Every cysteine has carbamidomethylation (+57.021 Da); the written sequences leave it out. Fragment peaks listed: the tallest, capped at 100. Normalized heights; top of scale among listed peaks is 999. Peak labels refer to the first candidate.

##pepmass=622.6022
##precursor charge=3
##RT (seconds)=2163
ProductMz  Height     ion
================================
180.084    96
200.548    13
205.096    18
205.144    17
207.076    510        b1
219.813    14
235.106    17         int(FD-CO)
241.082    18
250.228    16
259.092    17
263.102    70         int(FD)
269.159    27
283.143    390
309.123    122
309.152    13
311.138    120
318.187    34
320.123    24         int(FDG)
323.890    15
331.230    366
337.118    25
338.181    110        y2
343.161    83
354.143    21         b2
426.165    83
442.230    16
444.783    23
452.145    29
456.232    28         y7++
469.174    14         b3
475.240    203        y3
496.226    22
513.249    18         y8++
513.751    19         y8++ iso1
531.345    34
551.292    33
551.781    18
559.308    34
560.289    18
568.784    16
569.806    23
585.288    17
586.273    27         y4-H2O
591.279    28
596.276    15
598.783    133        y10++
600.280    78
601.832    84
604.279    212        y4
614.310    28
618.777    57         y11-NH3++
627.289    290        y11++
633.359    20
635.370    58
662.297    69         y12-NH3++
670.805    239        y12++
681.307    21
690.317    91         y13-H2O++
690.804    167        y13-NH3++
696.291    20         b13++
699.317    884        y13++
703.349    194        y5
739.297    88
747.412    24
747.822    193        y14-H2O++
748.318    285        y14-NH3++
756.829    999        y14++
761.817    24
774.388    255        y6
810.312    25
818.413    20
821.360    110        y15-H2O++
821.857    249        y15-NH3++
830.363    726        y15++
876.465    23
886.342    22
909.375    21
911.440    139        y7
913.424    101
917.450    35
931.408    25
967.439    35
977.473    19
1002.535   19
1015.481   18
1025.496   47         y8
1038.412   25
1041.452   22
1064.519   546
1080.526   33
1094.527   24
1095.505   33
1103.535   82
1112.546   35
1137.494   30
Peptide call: [Carbamyl]-YFDGSGGNNHAVEHYR (99%)
Mods: carbamylation on the N-terminus
Elemental formula: C80H108N26O27
Theoretical neutral mass: 1864.7877 Da
Precursor error: -1.6 ppm
Organism: Homo sapiens
Order not fixed by the main ion series: G7-N8, Y15-R16

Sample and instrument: organism=Homo sapiens. Sample conditions: strain: BT-474; material: cultured breast cancer cells; extract: full proteome, hydrophilic strong anion exchange fractionation; fraction: 22. Proteolysis was carried out with trypsin. MS2 fragmentation method: HCD.